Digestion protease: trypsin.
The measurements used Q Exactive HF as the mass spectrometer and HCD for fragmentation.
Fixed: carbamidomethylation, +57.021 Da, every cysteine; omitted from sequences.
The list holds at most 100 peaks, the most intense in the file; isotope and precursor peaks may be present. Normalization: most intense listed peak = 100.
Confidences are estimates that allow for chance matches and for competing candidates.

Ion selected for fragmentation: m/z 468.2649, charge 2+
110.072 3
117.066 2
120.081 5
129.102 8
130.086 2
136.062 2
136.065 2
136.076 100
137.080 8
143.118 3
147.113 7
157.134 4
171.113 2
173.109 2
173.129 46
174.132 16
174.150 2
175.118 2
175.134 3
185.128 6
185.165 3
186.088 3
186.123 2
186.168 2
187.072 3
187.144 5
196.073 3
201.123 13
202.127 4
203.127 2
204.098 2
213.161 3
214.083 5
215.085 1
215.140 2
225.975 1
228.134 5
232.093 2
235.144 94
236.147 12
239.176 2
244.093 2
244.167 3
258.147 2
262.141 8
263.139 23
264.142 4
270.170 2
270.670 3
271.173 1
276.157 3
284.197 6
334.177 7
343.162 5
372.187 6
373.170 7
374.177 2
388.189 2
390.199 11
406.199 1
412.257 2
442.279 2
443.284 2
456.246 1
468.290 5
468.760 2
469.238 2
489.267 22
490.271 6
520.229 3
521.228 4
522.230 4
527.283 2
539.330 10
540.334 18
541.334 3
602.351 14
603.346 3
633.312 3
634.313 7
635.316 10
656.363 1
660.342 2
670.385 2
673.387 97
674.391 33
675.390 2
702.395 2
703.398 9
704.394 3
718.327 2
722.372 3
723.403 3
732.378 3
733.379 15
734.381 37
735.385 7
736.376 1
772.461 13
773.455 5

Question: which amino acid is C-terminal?
Lysine, symbol K.

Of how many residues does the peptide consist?
Peptide length = 8 residues.

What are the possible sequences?
YVAIVQDK
Probability: 99%

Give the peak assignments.
129.102 is y1-H2O, 130.086 is y1-NH3, 136.076 is imm(Y), 137.080 is imm(Y) 13C, 143.118 is int(VA-CO), 147.113 is y1, 157.134 is int(AI-CO), 171.113 is int(VA), 185.128 is int(AI), 185.165 is int(IV-CO), 213.161 is int(IV), 228.134 is int(VQ), 235.144 is a2, 236.147 is a2 13C, 244.093 is int(QD), 262.141 is y2, 263.139 is b2, 264.142 is b2 13C, 284.197 is int(VAI), 334.177 is b3, 343.162 is int(VQD), 372.187 is y3-H2O, 373.170 is y3-NH3, 374.177 is y3-NH3 13C, 390.199 is y3, 412.257 is int(AIVQ), 456.246 is int(IVQD), 489.267 is y4, 490.271 is y4 13C, 602.351 is y5, 656.363 is y6-NH3, 673.387 is y6, 674.391 is y6 13C, 675.390 is y6 13C2, 772.461 is y7

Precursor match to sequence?
Error +3.1 ppm vs. calculated m/z 468.2635.